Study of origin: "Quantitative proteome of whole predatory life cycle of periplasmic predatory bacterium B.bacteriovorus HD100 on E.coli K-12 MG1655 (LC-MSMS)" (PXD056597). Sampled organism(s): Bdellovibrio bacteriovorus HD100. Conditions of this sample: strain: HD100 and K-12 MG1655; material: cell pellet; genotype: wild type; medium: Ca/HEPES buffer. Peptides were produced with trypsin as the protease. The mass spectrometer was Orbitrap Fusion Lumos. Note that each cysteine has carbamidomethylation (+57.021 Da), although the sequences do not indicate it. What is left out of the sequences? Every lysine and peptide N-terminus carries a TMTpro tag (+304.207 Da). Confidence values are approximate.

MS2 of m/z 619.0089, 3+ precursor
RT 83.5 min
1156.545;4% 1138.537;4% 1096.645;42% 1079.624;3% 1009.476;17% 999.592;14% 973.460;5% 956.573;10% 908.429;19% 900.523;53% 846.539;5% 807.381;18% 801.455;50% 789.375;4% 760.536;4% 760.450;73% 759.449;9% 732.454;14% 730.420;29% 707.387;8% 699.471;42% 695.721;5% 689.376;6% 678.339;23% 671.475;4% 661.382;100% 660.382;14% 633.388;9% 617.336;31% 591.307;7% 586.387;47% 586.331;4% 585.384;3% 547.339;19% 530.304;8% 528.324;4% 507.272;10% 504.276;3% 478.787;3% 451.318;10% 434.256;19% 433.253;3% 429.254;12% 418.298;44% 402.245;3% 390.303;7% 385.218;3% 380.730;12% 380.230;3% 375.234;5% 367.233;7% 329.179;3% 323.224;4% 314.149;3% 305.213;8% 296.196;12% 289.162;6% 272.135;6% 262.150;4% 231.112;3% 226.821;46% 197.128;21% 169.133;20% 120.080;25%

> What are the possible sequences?
IPALFTTESSELSR
Reliability: 99%

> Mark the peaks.
120.080: immonium F | 262.150: y2 | 305.213: whole tag | 375.234: y3 | 390.303: a1 | 418.298: b1 | 504.276: y4 | 586.387: b3 | 591.307: y5 | 671.475: a4 | 678.339: y6 | 699.471: b4 | 789.375: y7-18 | 807.381: y7 | 846.539: b5 | 908.429: y8 | 1009.476: y9 | 1138.537: y10-18 | 1156.545: y10
Probable co-eluting peptide: ELNVPVVALSQLNR [z=3] - 289.162: y2 | 402.245: y3 | 530.304: y4 | 547.339: b2 | 617.336: y5 | 661.382: b3 | 730.420: y6 | 760.450: b4 | 801.455: y7 | 900.523: y8 | 956.573: b6 | 999.592: y9 | 1096.645: y10